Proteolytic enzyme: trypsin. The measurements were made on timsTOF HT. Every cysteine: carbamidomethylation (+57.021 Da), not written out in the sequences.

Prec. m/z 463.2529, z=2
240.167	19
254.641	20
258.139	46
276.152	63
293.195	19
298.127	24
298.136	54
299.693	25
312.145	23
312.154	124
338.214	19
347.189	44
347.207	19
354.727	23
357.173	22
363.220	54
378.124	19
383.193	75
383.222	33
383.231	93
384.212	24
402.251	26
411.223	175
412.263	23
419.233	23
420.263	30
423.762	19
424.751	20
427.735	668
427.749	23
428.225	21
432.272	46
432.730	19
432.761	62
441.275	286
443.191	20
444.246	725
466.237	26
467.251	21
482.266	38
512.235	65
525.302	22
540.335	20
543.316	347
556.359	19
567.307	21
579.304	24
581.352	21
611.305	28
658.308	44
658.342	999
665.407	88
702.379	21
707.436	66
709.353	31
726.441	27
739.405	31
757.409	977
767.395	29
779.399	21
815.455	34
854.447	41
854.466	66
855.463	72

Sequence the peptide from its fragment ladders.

Precursor m/z 463.2529, charge 2+, neutral mass 924.491 Da.

y ladder, starting at 19.018 for water plus a proton, read from the C-terminus:
y2 276.152: +257.134 = possibly A + W, or E + K, or R + T (order not shown)
y3 347.189: +71.037 = A
y4 444.246: +97.057 = P
y5 543.316: +99.070 = V
y6 658.342: +115.026 = D
y7 757.409: +99.067 = V
y8 854.466: +97.057 = P
Gap from the last y ion to MH+: 71.03 = A

In the b series, reading runs from the N-terminus and begins at a proton (1.007):
b? 383.193: +382.186 = a gap, left open
b? 482.266: +99.073 = V
b? 579.304: +97.038 = P
b? 779.399: +200.095 = possibly A + E (order not shown)
How far from the last b ion to MH+ minus water? 128.09 = K

Given the precursor mass, the b ion at 779.399 and the y ion at 276.152 break bonds that are 129.05 apart: E

APVDVPAEK matches; calculated mass 924.492 Da.

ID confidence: near certain, 99%
Ion assignments:
240.167	a3
276.152	y2
312.154	int PVD
347.189	y3
383.193	b4
411.223	int PVDV
427.735	y8^2+
444.246	y4
482.266	b5
525.302	y5-H2O
543.316	y5
579.304	b6
658.342	y6
739.405	y7-H2O
757.409	y7
779.399	b8
854.466	y8